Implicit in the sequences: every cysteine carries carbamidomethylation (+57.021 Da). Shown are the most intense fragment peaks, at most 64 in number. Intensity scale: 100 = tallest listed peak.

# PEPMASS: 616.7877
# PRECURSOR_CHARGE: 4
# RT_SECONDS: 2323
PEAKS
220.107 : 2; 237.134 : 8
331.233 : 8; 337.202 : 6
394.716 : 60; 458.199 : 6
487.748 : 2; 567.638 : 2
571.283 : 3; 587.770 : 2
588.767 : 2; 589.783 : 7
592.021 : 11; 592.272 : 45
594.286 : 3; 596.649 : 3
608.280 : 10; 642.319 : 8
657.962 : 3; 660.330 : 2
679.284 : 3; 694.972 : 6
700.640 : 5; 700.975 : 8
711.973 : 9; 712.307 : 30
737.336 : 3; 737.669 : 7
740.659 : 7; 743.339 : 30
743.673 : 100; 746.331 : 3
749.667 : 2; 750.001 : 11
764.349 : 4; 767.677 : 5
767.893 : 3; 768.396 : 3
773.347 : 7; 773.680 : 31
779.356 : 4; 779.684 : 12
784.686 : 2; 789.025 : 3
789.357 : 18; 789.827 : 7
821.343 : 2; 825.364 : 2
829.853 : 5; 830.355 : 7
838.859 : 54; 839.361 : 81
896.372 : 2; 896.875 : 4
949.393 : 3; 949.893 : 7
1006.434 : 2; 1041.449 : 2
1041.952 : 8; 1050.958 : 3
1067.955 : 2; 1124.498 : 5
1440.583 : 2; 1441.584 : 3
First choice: not identified

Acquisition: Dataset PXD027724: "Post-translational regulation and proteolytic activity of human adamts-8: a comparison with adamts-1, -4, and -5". The sample comes from Homo sapiens. The study characterises the regulation and substrates of the secreted protease ADAMTS8 and compares it with ADAMTS1, 4 and 5. Recombinant osteopontin was digested in vitro with purified ADAMTS8 for 2 h or 24 h, and the cleavage products were analysed by LC-MS/MS to map cleavage sites using semi-tryptic peptides. Recorded for this sample: material: recombinant osteopontin in vitro digest; treatment: ADAMTS8 digestion. The peptides result from digestion with trypsin. Precursors were fragmented using CID; instrument: Orbitrap Fusion Lumos.